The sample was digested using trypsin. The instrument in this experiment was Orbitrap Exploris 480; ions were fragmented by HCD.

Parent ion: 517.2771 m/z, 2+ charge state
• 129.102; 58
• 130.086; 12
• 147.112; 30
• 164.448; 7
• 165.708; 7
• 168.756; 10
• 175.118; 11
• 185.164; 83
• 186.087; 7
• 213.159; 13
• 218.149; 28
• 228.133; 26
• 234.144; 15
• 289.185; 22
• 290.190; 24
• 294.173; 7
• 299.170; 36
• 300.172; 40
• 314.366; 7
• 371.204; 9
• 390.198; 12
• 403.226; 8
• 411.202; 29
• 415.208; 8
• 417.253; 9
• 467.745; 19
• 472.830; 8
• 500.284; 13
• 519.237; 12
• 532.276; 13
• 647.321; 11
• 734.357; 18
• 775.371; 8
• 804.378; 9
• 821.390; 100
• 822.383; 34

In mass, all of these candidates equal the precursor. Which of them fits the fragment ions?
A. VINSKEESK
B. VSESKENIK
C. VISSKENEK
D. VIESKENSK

C, peptide VISSKENEK. The matched b and y ions number 6 for A, 2 for B, 8 for C and 6 for D.

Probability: 99%
Identified fragments: y1-H2O 129.10; y1-NH3 130.09; y1 147.11; a2 185.16; b2 213.16; y3 390.20; y7 2+ 411.20; y8 2+ 467.75; y4 519.24; y6 734.36; y7-NH3 804.38; y7 821.39